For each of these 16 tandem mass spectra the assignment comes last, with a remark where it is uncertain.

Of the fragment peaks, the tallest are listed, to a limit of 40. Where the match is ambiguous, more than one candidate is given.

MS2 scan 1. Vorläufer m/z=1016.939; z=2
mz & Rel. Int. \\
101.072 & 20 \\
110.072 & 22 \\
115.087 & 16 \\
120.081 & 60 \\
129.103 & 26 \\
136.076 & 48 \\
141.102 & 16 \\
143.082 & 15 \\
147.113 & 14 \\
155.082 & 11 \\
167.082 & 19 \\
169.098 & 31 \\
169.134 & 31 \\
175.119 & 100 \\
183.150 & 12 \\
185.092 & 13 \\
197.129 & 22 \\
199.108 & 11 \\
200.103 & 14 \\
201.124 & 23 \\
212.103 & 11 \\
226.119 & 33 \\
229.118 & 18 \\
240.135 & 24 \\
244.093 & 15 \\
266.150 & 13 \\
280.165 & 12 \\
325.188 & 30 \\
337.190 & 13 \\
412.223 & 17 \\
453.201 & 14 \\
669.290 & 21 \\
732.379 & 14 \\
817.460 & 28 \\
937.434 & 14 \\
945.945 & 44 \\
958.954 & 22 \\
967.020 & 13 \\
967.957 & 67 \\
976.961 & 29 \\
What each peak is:
ion	m/z
y1	175.12
y3	453.20
y5	669.29
p-H3PO4^2	967.96
H immonium	110.07
F immonium	120.08
Y immonium	136.08
Rank 1: AFNHRTS(ph)VEIESEYDR - weak; alternatively AFNHRT(ph)SVEIESEYDR - very weak

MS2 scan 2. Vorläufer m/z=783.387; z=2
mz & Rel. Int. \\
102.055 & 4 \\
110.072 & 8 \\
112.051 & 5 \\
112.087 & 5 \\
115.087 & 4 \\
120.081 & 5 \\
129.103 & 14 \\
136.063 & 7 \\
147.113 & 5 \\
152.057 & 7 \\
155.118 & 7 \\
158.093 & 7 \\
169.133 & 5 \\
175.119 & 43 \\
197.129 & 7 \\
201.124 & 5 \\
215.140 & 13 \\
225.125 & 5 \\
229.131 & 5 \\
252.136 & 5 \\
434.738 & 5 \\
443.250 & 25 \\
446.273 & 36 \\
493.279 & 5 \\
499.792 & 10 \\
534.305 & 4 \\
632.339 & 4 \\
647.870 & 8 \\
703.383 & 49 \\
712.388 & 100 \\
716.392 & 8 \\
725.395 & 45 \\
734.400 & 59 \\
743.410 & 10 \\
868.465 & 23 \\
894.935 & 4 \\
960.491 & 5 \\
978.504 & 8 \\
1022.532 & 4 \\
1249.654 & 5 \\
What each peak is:
ion	m/z
y1	175.12
y4	446.27
y6	632.34
y8^2	443.25
y9^2	499.79
y1-NH3	158.09
y2-NH3	229.13
y8-NH3	868.47
y8-NH3^2	434.74
y10-H3PO4^2	534.31
b2-H2O	225.13
b10-H3PO4	1022.53
a1	102.06
a2	215.14
p-H3PO4^2	734.40
int. SI	201.12
R-NH3 immonium	112.09
Rank 1: ELGTS(ph)IPRADSIAR - moderate; alternatively ELGT(ph)SIPRADSIAR - very weak

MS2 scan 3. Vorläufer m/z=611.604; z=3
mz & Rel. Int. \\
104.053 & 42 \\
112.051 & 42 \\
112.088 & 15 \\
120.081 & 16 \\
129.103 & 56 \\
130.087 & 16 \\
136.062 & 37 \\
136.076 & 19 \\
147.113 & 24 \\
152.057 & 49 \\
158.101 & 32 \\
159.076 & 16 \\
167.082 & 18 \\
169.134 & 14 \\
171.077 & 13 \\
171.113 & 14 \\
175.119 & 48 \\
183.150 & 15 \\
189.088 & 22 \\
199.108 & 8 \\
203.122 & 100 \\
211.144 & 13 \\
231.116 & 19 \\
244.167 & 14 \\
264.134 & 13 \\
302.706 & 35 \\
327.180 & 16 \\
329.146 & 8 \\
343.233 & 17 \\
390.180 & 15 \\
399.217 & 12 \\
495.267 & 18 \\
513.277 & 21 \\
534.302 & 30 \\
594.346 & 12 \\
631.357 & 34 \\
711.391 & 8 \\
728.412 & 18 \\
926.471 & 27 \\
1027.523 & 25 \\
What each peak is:
ion	m/z
y1	175.12
y4	534.30
y5	631.36
y6	728.41
b2	231.12
y7-H3PO4^2	399.22
y8-H3PO4	926.47
y9-H3PO4	1027.52
a2	203.12
M immonium	104.05
R-NH3 immonium	112.09
Y immonium	136.08
Rank 1: MVSTGTMTES(ph)PPPVYR - very strong
Modifications: phosphorylation on S10; Elemental formula: C75H122N19O28PS2; Calculated monoisotopic mass: 1831.7886 Da; Order not fixed by the main ion series: M1-V2, S3-S10, P13-Y15

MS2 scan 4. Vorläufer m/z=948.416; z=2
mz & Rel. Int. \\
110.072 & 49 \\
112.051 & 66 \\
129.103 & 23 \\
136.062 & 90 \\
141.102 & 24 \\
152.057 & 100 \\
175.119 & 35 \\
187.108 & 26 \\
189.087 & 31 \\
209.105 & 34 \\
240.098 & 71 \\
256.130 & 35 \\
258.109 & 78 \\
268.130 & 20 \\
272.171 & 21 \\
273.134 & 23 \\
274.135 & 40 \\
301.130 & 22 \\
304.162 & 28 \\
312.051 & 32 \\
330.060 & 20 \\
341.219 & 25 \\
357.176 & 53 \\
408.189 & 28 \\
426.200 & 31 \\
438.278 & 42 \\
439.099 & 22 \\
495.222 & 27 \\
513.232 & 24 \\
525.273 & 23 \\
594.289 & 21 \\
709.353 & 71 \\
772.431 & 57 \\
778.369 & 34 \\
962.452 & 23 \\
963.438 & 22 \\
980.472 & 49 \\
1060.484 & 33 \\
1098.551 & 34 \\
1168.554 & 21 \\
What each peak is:
ion	m/z
y4	525.27
y6	709.35
y9	980.47
y11	1168.55
b2	189.09
y1-H2O	129.10
y5-H2O	594.29
y7-H2O	778.37
y9-H2O	962.45
y9-NH3	963.44
b3-H2O	258.11
b4-H2O	357.18
Rank 1: STSVS(ph)SVSTPSSPSSYQK - very weak; alternatively STS(ph)VSSVSTPSSPSSYQK - very weak; alternatively STSVSS(ph)VSTPSSPSSYQK - very weak

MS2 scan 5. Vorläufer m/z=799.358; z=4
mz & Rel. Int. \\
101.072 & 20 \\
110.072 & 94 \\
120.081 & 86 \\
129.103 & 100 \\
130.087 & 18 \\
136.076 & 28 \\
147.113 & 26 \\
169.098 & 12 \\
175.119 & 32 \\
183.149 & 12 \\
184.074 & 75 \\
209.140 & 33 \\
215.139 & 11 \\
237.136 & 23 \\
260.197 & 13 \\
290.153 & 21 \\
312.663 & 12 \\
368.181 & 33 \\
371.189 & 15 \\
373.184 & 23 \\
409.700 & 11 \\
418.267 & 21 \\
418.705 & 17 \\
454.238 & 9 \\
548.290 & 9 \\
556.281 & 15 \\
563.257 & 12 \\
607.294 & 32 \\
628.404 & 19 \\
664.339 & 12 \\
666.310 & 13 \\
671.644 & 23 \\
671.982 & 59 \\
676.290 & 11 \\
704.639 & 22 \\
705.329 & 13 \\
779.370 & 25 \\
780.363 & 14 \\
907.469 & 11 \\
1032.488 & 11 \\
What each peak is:
ion	m/z
y1	147.11
y2	260.20
y4	418.27
y6	628.40
b3	373.18
b5	607.29
b6^2	368.18
b7^2	418.71
y1-H2O	129.10
y1-NH3	130.09
b7-H2O^2	409.70
b10-H3PO4^2	563.26
Q immonium	101.07
H immonium	110.07
F immonium	120.08
Y immonium	136.08
Rank 1: SREPHQTYGS(ph)LSTFHGTGAFGTS(ph)PISALK - very weak; alternatively SREPHQT(ph)YGSLSTFHGTGAFGTS(ph)PISALK - very weak; alternatively SREPHQTYGS(ph)LSTFHGTGAFGT(ph)SPISALK - very weak

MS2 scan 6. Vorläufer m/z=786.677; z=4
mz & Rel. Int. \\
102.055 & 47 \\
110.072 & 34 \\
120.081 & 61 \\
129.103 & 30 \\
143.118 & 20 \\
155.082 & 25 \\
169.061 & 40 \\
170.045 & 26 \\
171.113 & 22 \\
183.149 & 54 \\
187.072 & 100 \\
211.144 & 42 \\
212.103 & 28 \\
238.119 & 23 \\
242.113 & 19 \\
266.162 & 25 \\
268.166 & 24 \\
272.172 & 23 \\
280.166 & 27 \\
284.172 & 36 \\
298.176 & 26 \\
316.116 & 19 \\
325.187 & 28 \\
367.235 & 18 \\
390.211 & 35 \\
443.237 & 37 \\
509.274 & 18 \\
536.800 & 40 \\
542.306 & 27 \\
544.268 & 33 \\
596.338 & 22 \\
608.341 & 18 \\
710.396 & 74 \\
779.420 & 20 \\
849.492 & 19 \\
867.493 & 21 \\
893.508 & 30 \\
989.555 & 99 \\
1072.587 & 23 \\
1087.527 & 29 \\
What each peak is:
ion	m/z
y2	272.17
y4	443.24
y5	542.31
y7	710.40
y10	1087.53
y10^2	544.27
b2	171.11
b6	596.34
b9	867.49
y8-H3PO4	779.42
y8-H3PO4^2	390.21
y10-H3PO4	989.56
b9-H2O	849.49
a2	143.12
int. SPG	242.11
int. PGI	268.17
int. PLS-H2O	280.17
int. PLS	298.18
int. PNI	325.19
int. PGIV	367.24
int. PGSPGI	509.27
Rank 1: VATPNISALPLSPGSPGIVTAIPLS(ph)PAVGNPR - strong
Modifications: phosphorylation on S25; Elemental formula: C138H232N37O44P; Calculated monoisotopic mass: 3142.6792 Da; Order not fixed by the main ion series: V1-A2, T3-I6, S7-L9, P10-I22, P23-S25, P26-A27, G29-N30, P31-R32

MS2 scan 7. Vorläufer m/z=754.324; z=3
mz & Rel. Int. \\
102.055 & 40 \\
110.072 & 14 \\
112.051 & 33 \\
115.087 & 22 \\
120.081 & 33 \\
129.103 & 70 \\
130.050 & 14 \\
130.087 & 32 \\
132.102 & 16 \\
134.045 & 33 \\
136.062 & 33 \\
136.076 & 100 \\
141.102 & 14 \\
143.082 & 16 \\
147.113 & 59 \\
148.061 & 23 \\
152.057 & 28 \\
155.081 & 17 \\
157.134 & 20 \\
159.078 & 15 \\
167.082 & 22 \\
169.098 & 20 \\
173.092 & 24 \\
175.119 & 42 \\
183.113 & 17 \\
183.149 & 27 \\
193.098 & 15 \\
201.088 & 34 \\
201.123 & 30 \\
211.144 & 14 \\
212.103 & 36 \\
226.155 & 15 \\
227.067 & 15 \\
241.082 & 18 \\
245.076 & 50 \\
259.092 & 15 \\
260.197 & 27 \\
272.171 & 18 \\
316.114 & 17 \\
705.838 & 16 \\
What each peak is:
ion	m/z
y1	147.11
y2	260.20
b2	143.08
y1-H2O	129.10
y1-NH3	130.09
a2	115.09
int. AED	316.11
E immonium	102.06
Y immonium	136.08
Rank 1: AAIEEAEDAGYDNS(ph)GDEAIIK - weak; alternatively AAIEEAEDAGY(ph)DNSGDEAIIK - very weak

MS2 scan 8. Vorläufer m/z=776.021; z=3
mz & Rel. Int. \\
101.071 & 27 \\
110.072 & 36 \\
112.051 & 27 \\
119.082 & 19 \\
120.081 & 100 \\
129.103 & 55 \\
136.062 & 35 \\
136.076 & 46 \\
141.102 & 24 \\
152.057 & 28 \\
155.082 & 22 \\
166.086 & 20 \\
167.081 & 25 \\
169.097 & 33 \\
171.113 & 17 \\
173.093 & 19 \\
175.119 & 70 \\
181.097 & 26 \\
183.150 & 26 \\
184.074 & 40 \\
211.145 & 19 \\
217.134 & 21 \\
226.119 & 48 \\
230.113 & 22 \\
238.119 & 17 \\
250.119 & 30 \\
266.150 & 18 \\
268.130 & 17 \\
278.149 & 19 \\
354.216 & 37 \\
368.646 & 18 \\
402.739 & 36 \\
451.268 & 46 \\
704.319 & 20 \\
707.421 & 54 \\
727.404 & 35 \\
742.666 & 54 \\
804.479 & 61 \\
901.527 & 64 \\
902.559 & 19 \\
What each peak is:
ion	m/z
y1	175.12
y6	707.42
y6^2	354.22
y7	804.48
y7^2	402.74
y8	901.53
y8^2	451.27
b7-H3PO4^2	368.65
Q immonium	101.07
H immonium	110.07
Rank 1: S(ph)SHMSSHILPS(ph)TPPPPQLPR - very weak; alternatively S(ph)SHMSSHILPST(ph)PPPPQLPR - very weak; alternatively S(ph)SHMS(ph)SHILPSTPPPPQLPR - very weak; alternatively SSHMS(ph)SHILPS(ph)TPPPPQLPR - very weak

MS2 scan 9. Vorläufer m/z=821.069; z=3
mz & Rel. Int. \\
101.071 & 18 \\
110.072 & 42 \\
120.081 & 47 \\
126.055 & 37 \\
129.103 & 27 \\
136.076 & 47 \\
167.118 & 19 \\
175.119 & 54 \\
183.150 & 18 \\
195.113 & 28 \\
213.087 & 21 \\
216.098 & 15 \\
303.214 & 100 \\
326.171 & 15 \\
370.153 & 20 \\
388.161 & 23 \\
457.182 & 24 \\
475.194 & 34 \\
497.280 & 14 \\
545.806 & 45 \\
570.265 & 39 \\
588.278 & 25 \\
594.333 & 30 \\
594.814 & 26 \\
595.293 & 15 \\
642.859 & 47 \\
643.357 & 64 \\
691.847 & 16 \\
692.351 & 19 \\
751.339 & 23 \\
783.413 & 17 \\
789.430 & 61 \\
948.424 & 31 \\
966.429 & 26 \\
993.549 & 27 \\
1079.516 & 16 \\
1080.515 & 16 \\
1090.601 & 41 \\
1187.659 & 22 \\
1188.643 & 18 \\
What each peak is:
ion	m/z
y1	175.12
y2	303.21
y5	643.36
y12^2	691.85
b3	388.16
b4	475.19
b5	588.28
b6	751.34
b8	966.43
b9	1079.52
y7-H3PO4	783.41
y9-H3PO4	993.55
y9-H3PO4^2	497.28
y10-H3PO4	1090.60
y10-H3PO4^2	545.81
y11-H3PO4	1187.66
y11-H3PO4^2	594.33
y12-H3PO4^2	642.86
b3-H2O	370.15
b4-H2O	457.18
b5-H2O	570.27
b8-H2O	948.42
int. PP-CO	167.12
int. PP	195.11
int. SQ	216.10
Q immonium	101.07
H immonium	110.07
Y immonium	136.08
y12^2 isotope	692.35
b9 isotope	1080.52
Rank 1: SYHSIYSQIPPPPLAS(ph)PQDKR - very strong
Modifications: phosphorylation on S16; Elemental formula: C108H166N29O35P; Calculated monoisotopic mass: 2460.1839 Da; Order not fixed by the main ion series: S1-H3, S7-Q8, P10-S16, P17-D19

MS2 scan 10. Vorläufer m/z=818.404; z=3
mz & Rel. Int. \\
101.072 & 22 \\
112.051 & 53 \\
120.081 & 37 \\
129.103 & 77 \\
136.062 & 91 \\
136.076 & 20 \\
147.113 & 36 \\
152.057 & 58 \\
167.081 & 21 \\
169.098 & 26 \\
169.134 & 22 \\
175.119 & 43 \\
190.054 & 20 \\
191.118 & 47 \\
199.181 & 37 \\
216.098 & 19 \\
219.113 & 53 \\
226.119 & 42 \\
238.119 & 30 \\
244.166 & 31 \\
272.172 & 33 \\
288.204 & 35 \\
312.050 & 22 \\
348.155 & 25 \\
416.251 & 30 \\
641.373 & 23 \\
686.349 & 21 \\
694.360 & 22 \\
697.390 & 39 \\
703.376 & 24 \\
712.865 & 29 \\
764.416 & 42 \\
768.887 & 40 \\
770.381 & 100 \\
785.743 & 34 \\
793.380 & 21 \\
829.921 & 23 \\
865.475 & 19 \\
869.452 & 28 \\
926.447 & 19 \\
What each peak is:
ion	m/z
y1	147.11
y4	416.25
y7	697.39
y9	865.48
b3	216.10
y1-H2O	129.10
b17-H3PO4^2	829.92
a2	101.07
p-H3PO4^3	785.74
Rank 1: AGSRERPS(ph)PPAGM(ox)VVPAPPSPATK - weak

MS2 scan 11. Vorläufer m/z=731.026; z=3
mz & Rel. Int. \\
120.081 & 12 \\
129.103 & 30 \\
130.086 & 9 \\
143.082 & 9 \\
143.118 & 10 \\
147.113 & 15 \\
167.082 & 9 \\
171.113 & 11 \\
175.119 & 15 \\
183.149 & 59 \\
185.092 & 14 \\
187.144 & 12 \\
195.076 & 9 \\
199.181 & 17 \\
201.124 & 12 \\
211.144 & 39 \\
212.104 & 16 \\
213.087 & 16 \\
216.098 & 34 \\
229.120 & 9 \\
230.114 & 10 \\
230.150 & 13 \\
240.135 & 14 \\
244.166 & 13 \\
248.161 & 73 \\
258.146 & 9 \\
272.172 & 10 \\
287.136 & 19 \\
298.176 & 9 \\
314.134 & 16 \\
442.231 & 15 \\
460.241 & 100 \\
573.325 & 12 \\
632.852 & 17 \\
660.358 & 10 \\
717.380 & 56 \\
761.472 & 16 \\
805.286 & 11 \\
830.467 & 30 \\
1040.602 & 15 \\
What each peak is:
ion	m/z
y1	147.11
y2	248.16
y4	460.24
y5	573.33
y6	660.36
y7	717.38
y8	830.47
y10	1040.60
b2	216.10
b3	287.14
y1-H2O	129.10
y1-NH3	130.09
y2-H2O	230.15
y4-H2O	442.23
b8-H2O	805.29
int. AA	143.08
int. VA-CO	143.12
int. PS-H2O	167.08
int. VA	171.11
int. PL-CO	183.15
int. PS	185.09
int. SL	201.12
int. PL	211.14
int. AAS-H2O	212.10
int. PD	213.09
int. AAS	230.11
int. SVA-H2O	240.14
int. SVA	258.15
int. SPL	298.18
int. PDT	314.13
Rank 1: TNAANS(ph)PSVAASPLLGSLPDTK - weak; alternatively TNAANSPSVAAS(ph)PLLGSLPDTK - very weak; alternatively TNAANSPS(ph)VAASPLLGSLPDTK - very weak

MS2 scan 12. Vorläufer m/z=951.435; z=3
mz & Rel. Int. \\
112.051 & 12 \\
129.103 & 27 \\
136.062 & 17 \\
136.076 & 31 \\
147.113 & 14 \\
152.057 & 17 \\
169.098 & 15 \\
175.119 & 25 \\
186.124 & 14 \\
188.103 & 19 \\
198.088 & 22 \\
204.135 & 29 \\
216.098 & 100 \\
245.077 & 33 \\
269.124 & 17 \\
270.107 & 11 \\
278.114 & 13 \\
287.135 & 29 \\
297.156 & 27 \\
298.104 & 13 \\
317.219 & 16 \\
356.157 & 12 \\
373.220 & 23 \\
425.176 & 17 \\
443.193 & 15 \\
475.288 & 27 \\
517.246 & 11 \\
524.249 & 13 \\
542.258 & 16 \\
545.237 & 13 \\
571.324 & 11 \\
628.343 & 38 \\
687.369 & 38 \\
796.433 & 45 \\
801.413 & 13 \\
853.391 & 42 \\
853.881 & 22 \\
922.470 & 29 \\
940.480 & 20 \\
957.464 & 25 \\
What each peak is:
ion	m/z
y1	175.12
y3	373.22
y5	571.32
y6	628.34
y8	796.43
y10-H3PO4	922.47
b6-NH3	545.24
int. QAS-H2O	269.12
int. QAS	287.14
int. PAQ	297.16
int. PAQASS	542.26
Y immonium	136.08
Rank 1: GGAYNVATTNPAQASSDNLGS(ph)PAGPTPTR - very weak; alternatively GGAYNVATTNPAQAS(ph)SDNLGSPAGPTPTR - very weak; alternatively GGAYNVATTNPAQASS(ph)DNLGSPAGPTPTR - very weak; alternatively GGAYNVATT(ph)NPAQASSDNLGSPAGPTPTR - very weak

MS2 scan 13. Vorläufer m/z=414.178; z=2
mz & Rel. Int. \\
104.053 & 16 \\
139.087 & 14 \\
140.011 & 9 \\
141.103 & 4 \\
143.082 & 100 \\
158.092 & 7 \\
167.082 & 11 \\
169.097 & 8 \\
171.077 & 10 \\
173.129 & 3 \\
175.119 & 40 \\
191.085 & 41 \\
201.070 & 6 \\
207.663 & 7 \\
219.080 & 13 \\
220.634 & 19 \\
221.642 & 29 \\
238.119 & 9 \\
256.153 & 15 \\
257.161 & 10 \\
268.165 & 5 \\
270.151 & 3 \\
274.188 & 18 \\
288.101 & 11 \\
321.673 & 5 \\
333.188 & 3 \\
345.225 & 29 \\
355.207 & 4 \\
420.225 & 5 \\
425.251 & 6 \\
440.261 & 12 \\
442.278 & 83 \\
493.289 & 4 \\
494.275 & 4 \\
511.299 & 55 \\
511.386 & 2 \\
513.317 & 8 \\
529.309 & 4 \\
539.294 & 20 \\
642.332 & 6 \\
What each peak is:
ion	m/z
y1	175.12
y2	274.19
y3	345.23
y4	442.28
y4^2	221.64
b2	219.08
y1-NH3	158.09
y2-NH3	257.16
y4-NH3	425.25
y5-H3PO4	511.30
y5-H3PO4^2	256.15
y6-H3PO4^2	321.67
b2-H2O	201.07
b3-H3PO4	288.10
a2	191.09
int. PA-CO	141.10
int. PA	169.10
int. PAV	268.17
M immonium	104.05
Rank 1: SMS(ph)PAVR - very strong
Modifications: phosphorylation on S3; Elemental formula: C30H55N10O13PS; Calculated monoisotopic mass: 826.3408 Da; Order not fixed by the main ion series: S1-M2

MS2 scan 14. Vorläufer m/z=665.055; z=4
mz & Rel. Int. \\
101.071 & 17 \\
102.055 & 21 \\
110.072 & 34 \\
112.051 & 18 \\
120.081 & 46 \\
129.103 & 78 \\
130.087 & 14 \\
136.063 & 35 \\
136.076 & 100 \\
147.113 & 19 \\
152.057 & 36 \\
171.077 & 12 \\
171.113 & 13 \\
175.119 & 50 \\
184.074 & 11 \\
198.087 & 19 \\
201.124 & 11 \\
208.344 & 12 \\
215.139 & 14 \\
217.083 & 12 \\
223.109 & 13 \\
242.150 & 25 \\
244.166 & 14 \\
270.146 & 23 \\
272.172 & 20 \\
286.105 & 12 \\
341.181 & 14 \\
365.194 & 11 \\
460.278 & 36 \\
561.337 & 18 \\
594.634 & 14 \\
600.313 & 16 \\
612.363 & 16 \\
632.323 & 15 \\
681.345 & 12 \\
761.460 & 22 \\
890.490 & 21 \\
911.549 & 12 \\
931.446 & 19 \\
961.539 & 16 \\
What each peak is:
ion	m/z
y1	175.12
y2	272.17
y5	612.36
y8^2	460.28
b2-H2O	198.09
a1	101.07
E immonium	102.06
Y immonium	136.08
Rank 1: QSYASEDYENEVRS(ph)PPLPSRPR - very weak; alternatively QS(ph)YASEDYENEVRSPPLPSRPR - very weak; alternatively QSYAS(ph)EDYENEVRSPPLPSRPR - very weak

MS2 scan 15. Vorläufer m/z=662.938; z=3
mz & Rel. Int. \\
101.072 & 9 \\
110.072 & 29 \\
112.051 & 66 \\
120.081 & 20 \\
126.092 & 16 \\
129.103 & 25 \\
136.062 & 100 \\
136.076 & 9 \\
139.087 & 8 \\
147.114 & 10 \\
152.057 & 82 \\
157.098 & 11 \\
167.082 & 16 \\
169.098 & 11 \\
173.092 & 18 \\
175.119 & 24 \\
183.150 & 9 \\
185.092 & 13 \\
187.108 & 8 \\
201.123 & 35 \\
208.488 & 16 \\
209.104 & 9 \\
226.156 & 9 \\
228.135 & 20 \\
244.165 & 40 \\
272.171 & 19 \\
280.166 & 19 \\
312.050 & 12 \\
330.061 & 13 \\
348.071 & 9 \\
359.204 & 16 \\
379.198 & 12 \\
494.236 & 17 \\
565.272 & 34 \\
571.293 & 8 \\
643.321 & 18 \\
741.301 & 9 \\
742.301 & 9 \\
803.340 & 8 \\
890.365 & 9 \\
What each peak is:
ion	m/z
y1	147.11
y2	244.17
y7	803.34
y8	890.37
b4	494.24
b5	565.27
y1-H2O	129.10
y2-H2O	226.16
a2	201.12
Q immonium	101.07
H immonium	110.07
F immonium	120.08
Rank 1: DIQHAPGS(ph)NPSSGFST(ph)PK - weak; alternatively DIQHAPGS(ph)NPSSGFS(ph)TPK - very weak; alternatively DIQHAPGS(ph)NPSS(ph)GFSTPK - very weak

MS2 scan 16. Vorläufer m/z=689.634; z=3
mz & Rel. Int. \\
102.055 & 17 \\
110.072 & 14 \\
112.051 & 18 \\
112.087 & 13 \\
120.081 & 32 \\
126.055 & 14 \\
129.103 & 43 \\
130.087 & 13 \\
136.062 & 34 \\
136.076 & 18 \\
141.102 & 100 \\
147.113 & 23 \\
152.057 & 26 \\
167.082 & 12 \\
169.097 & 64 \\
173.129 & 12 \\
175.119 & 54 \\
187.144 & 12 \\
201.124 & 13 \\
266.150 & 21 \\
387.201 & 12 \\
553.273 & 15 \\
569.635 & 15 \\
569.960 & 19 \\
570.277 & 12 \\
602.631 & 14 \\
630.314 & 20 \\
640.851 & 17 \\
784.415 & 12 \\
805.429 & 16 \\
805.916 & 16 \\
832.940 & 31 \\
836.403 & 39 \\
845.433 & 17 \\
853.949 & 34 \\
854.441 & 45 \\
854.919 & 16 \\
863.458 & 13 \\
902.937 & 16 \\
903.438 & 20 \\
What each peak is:
ion	m/z
y1	147.11
y8	836.40
y1-H2O	129.10
y1-NH3	130.09
b2-H3PO4	169.10
E immonium	102.06
F immonium	120.08
Rank 1: VS(ph)SAFNESDTLGSDESTLK - very weak; alternatively VSSAFNES(ph)DTLGSDESTLK - very weak; alternatively VSS(ph)AFNESDTLGSDESTLK - very weak; alternatively VSSAFNESDT(ph)LGSDESTLK - very weak

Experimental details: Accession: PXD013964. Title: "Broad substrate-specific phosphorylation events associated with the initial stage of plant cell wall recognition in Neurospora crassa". Sample species: Neurospora crassa. Enzymatic digestion was performed using trypsin. Source instrument: Q Exactive.